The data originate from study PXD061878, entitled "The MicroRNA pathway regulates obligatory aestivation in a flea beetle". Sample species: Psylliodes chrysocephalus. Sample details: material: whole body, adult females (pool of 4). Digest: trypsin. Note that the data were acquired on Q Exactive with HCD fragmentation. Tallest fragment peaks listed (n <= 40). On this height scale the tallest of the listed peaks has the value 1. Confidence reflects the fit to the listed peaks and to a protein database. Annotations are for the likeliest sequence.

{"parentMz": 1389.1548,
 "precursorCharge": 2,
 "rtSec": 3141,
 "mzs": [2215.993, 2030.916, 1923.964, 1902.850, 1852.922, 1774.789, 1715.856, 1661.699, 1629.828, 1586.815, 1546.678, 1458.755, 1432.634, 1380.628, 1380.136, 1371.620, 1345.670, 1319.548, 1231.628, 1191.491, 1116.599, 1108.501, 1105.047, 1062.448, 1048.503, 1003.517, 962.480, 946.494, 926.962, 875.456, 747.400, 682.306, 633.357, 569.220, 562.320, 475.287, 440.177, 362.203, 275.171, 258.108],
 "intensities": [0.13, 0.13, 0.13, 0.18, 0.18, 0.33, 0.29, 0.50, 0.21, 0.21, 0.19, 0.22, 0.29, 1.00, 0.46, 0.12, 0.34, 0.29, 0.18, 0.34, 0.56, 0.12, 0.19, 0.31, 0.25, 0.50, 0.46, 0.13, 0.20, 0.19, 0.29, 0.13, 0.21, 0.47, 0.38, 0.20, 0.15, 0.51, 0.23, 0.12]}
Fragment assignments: 275.171 y_3 | 362.203 y_4 | 475.287 y_5 | 562.320 y_6 | 633.357 y_7 | 747.400 y_8 | 875.456 y_9 | 946.494 y_10 | 1003.517 y_11 | 1116.599 y_12 | 1231.628 y_13 | 1345.670 y_14 | 1458.755 y_15 | 1586.815 y_16 | 1715.856 y_17 | 1852.922 y_18 | 926.962 y_18^2+ | 1923.964 y_19 | 962.480 y_19^2+ | 1048.503 y_21^2+ | 1105.047 y_22^2+ | 440.177 b_4 | 569.220 b_5 | 682.306 b_6 | 1062.448 b_10 | 1191.491 b_11 | 1319.548 b_12 | 1432.634 b_13 | 1546.678 b_14 | 1661.699 b_15 | 1774.789 b_16 | 1902.850 b_18 | 2030.916 b_19 | 2215.993 b_21 | 1108.501 b_21^2+ | 1380.136 precursor-H2O^2+ | 1380.628 precursor-NH3^2+ | 258.108 int EQ
Likeliest peptide: (-17.03)-QAEQELGDAHEQLNDLGAQNASLSGAK
Conf.: confident, 99%
Modified residues: cyclisation to pyroglutamate on the N-terminus; Calculated mass: 2776.2900 Da; Cleavages seen: 20 of 26; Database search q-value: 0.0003; Neutral mass: 2776.295 Da